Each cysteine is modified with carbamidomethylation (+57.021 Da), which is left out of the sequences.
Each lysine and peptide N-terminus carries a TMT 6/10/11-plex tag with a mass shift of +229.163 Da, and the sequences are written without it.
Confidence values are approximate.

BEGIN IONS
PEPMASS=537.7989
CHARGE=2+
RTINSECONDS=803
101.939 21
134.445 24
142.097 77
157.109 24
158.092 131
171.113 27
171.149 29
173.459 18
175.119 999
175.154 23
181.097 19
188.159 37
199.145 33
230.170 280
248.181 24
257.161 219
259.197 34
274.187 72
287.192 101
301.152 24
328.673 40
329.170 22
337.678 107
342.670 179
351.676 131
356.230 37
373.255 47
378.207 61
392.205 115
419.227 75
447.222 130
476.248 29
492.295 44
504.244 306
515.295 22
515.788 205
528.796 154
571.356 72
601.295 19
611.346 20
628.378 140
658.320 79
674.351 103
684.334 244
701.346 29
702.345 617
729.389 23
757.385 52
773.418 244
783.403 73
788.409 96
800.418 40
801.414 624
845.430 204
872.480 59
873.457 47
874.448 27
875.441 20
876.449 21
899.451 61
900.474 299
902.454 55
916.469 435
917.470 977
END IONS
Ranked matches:
- GCGPTVVR, confident, 99%
Modified residues: only the fixed ones
Monoisotopic mass: 1073.5855 Da
Explained intensity: 62%
Bond coverage: 7 of 7
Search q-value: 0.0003
Neutral mass: 1073.583 Da
Order not shown by the fragments: none
Assigned peaks: y1-H2O 157.109; y1-NH3 158.092; internal VV-CO 171.149; y1 175.119; internal VV 199.145; cleaved tag 230.170; y2-NH3 257.161; a1 259.197; y2 274.187; b1 287.192; y3-NH3 356.230; y3 373.255; a2 419.227; b2 447.222; a3 476.248; b3 504.244; p-H2O++ 528.796; y5 571.356; b4 601.295; y6-NH3 611.346; y6 628.378; a5 674.351; b5-H2O 684.334; b5 702.345; a6 773.418; b6-H2O 783.403; y7 788.409; b6 801.414; a7 872.480; b7 900.474

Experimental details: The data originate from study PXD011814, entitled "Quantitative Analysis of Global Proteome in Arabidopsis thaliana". The material is from Arabidopsis thaliana. Sample conditions: material: seedling. Digested with trypsin. Measured on Q Exactive (HCD).